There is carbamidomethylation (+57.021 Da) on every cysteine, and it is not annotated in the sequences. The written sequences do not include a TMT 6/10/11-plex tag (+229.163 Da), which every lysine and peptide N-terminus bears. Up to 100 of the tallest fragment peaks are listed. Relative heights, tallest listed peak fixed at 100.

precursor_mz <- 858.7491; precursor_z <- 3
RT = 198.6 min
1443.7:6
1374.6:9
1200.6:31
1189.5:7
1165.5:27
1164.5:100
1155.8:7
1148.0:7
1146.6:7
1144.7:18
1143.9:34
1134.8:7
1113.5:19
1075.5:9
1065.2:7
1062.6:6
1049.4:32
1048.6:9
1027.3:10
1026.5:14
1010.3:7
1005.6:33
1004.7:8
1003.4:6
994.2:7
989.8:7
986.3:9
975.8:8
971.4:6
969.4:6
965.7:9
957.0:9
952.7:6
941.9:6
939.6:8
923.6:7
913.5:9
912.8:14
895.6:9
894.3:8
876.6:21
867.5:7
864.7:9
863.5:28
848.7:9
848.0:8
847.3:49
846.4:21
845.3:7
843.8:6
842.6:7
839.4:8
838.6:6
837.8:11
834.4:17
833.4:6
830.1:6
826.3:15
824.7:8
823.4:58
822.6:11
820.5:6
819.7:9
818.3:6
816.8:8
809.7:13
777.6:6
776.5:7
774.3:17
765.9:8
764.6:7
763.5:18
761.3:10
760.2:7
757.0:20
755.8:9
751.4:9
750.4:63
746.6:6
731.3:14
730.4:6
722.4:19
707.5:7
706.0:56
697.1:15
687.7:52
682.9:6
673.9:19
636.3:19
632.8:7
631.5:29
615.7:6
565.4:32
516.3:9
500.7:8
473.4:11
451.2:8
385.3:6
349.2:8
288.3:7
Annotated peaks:
288.3 → y2
451.2 → y3
565.4 → y4
636.3 → y5
687.7 → b10^2
706.0 → y12^2
722.4 → b11-18^2
731.3 → b11^2
750.4 → y6
751.4 → y6 isotope
763.5 → y13^2
765.9 → b12-18^2
822.6 → b6-98
823.4 → b5
826.3 → precursor-98^3
846.4 → y7-17
847.3 → b13-18^2
863.5 → y7
876.6 → y15^2
1005.6 → b16^2
1026.5 → y8
1027.3 → y8 isotope
1049.4 → b7
1062.6 → b17^2
1113.5 → y9
1143.9 → b18^2
1164.5 → b8
1165.5 → b8 isotope
1200.6 → y10 or b19^2
1374.6 → b10
1443.7 → b11-18
Best candidate: LTS[+79.9663]PDPEDPLSSYINANYIR
Match probability: 85%
Alternative assignments: LT[+79.9663]SPDPEDPLSSYINANYIR 10%
The site of the modification is ambiguous.
Theoretical neutral mass: 2573.2254 Da
Mass error: +0.0 ppm
Intensity explained: 58%
Backbone bonds with an ion: 12 of 19
Protein's organism: Mus musculus
Precursor neutral mass: 2573.225 Da
Residues whose order the peaks leave open: L1-D5, P6-E7, P9-L10, I19-R20

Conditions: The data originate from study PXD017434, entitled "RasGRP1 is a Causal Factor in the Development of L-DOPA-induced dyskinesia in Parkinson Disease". The biological material was derived from Mus musculus. Peptides were produced with trypsin as the protease. MS instrument: Orbitrap Fusion | fragmentation: CID. Expect fragment mass errors of up to 0.5 m/z.